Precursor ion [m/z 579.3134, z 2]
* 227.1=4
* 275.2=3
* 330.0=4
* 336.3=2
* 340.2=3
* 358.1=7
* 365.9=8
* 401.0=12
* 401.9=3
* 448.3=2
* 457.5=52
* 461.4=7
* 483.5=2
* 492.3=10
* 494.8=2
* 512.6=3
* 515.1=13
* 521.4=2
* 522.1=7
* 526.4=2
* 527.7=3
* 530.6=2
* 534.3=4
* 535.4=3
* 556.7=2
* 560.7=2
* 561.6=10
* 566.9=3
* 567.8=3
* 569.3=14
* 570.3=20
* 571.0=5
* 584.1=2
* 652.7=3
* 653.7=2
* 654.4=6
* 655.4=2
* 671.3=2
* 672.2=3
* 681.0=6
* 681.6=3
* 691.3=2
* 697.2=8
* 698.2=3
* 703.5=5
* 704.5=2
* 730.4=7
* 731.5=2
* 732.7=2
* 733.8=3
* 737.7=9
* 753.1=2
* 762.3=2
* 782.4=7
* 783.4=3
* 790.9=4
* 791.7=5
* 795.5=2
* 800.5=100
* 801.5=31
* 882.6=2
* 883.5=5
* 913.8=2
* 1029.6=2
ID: (+42.01)-SDLPELWKK [99%]
Theoretical neutral mass: 1156.6128 Da
Explained intensity: 58%
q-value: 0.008
Measured neutral mass: 1156.612 Da
Annotated peaks:
275.2 y2
461.4 y3
703.5 y5
800.5 y6
401.0 y6++
457.5 y7++
515.1 y8++
358.1 b3
883.5 b7
227.1 b2-H2O
340.2 b3-H2O
570.3 prec-H2O++
704.5 y5 M+1
801.5 y6 M+1

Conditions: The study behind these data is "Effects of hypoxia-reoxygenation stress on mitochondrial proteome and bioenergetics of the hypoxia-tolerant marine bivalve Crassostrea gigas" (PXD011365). Sampled organism(s): Magallana gigas. Recorded for this sample: material: gill mitochondria. Digestion protease: trypsin. These are CID spectra. Fragment tolerance: 0.5 m/z.